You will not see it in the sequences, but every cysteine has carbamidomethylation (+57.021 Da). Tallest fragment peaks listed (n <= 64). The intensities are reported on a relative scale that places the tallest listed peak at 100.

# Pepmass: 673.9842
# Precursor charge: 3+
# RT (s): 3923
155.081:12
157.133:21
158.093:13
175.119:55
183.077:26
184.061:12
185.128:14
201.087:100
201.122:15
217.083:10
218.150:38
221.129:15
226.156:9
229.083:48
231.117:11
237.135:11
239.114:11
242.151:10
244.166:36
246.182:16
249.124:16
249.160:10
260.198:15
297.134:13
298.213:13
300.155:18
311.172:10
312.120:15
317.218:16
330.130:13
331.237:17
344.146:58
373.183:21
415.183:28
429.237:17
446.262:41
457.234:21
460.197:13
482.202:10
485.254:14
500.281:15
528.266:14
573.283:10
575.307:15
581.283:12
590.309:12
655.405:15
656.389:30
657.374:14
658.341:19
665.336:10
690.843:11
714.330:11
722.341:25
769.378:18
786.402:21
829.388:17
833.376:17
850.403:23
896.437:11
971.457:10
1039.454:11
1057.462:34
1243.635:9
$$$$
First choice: [+42.0106]-GETFVHTNELQM[+15.9949]EEAVK
Confidence: 0.85
Next best: something unlisted, 0.15
PTMs: acetylation on the N-terminus and oxidation on M12 | Elemental formula: C86H134N22O32S | Theoretical neutral mass: 2018.9255 Da | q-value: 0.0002 | Measured neutral mass: 2018.931 Da | Residues the ladder does not order: G1-E2, F4-E9, V16-K17
Fragment matches:
201.09 a2
229.08 b2
246.18 y2
300.16 internal-EAV
312.12 b3-H2O
317.22 y3
330.13 b3
429.24 y4-NH3
446.26 y4
482.20 internal-HTNE
485.25 internal-TFVH
575.31 y5
658.34 y6-CH4SO
722.34 y6
786.40 y7-CH4SO
833.38 y7-NH3
850.40 y7
896.44 y15^2
1039.45 b9-H2O
1057.46 b9

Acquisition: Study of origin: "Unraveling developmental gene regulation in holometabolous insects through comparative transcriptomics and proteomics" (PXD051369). Sample from Bombyx mori. Experimental condition: material: whole animal; time: pupa, day 3 post-pupation; stage: pupa. Cleaved with trypsin. The fragmentation method was HCD, and the measurements were made on Orbitrap Exploris 480.